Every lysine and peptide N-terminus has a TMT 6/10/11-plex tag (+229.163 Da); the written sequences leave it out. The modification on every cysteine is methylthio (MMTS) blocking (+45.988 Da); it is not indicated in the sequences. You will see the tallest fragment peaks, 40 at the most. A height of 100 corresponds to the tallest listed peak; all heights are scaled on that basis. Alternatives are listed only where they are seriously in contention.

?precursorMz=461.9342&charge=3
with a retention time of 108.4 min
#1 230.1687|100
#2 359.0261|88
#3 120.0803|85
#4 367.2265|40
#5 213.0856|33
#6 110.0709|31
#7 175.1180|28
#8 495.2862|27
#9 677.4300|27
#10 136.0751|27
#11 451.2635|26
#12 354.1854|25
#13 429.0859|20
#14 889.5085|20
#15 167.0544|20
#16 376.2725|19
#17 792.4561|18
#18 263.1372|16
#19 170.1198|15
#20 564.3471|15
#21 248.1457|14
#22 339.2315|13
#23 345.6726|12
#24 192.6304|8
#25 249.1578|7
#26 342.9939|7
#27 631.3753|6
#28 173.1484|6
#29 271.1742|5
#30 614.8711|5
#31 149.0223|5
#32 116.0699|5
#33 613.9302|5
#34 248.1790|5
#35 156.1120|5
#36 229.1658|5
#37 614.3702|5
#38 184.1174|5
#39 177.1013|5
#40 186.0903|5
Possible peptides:
1. HQPDLIYLR (confidence 0.99)
Modified residues: only the fixed ones; Molecular formula: C61[13C]4H103N16[15N]O16; Calculated monoisotopic mass: 1382.7873 Da; Precursor error: -4.7 ppm; Share of listed intensity explained: 57%; Bonds covered: 7 of 8; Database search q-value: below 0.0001; Observed mass: 1382.781 Da; Order not shown by the fragments: Y7-L8
Identified fragments: imm. H = 110.0709 | imm. Y = 136.0751 | y1 = 175.1180 | b1++ = 184.1174 | internal PD = 213.0856 | cleaved tag = 230.1687 | b2++ = 248.1457 | y2-NH3 = 271.1742 | a1 = 339.2315 | b4-NH3++ = 345.6726 | b4++ = 354.1854 | b1 = 367.2265 | y3 = 451.2635 | b2 = 495.2862 | y4 = 564.3471 | y5 = 677.4300 | y6 = 792.4561 | y7 = 889.5085

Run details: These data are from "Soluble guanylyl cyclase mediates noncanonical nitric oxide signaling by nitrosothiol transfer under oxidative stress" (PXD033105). Species in the dataset: Mus musculus and Rattus norvegicus. The digest was prepared with trypsin. Acquired on Q Exactive HF.